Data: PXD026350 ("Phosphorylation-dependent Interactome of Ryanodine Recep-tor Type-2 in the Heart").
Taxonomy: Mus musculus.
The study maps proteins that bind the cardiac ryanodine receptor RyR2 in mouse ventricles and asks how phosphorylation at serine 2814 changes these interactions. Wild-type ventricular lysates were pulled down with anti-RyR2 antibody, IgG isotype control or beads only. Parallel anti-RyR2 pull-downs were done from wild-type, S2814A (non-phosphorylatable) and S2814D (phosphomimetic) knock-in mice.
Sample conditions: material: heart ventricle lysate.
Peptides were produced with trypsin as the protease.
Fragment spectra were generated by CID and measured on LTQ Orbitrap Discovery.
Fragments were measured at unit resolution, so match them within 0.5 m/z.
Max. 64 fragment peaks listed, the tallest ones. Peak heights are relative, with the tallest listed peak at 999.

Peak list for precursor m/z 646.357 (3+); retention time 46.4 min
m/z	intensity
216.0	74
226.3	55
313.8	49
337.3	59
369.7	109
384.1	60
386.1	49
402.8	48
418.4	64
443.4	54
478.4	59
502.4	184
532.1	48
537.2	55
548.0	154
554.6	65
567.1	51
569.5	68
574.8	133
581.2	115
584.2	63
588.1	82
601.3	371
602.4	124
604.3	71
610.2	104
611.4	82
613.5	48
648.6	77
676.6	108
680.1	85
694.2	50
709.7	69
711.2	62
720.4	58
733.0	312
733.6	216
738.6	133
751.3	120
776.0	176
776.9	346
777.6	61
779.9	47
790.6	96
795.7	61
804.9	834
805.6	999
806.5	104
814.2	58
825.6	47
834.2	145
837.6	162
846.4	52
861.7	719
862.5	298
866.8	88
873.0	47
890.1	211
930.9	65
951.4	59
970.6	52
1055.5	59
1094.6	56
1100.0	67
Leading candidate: [+57.0215]-TGIGSGLSLSGIVHPELSR (leaning, 70%) / something else (doubtful, 30%)
Precursor neutral mass: 1936.049 Da
Annotated peaks:
216.0	74	unassigned
226.3	55	unassigned
313.8	49	unassigned
337.3	59	unassigned
369.7	109	y6^2
384.1	60	unassigned
386.1	49	b4
402.8	48	unassigned
418.4	64	unassigned
443.4	54	unassigned
478.4	59	unassigned
502.4	184	a6
532.1	48	unassigned
537.2	55	unassigned
548.0	154	y10^2
554.6	65	unassigned
567.1	51	unassigned
569.5	68	unassigned
574.8	133	y17^3
581.2	115	unassigned
584.2	63	unassigned
588.1	82	unassigned
601.3	371	y5
602.4	124	y5 M+1
604.3	71	unassigned
610.2	104	unassigned
611.4	82	unassigned
613.5	48	unassigned
648.6	77	unassigned
676.6	108	unassigned
680.1	85	unassigned
694.2	50	unassigned
709.7	69	unassigned
711.2	62	unassigned
720.4	58	y6-H2O
733.0	312	y14^2
733.6	216	unassigned
738.6	133	y6
751.3	120	unassigned
776.0	176	unassigned
776.9	346	y15^2
777.6	61	unassigned
779.9	47	unassigned
790.6	96	unassigned
795.7	61	unassigned
804.9	834	y16^2
805.6	999	unassigned
806.5	104	unassigned
814.2	58	unassigned
825.6	47	b9-H2O
834.2	145	unassigned
837.6	162	y7
846.4	52	unassigned
861.7	719	y17^2
862.5	298	unassigned
866.8	88	unassigned
873.0	47	unassigned
890.1	211	y18^2
930.9	65	unassigned
951.4	59	unassigned
970.6	52	unassigned
1055.5	59	unassigned
1094.6	56	y10
1100.0	67	unassigned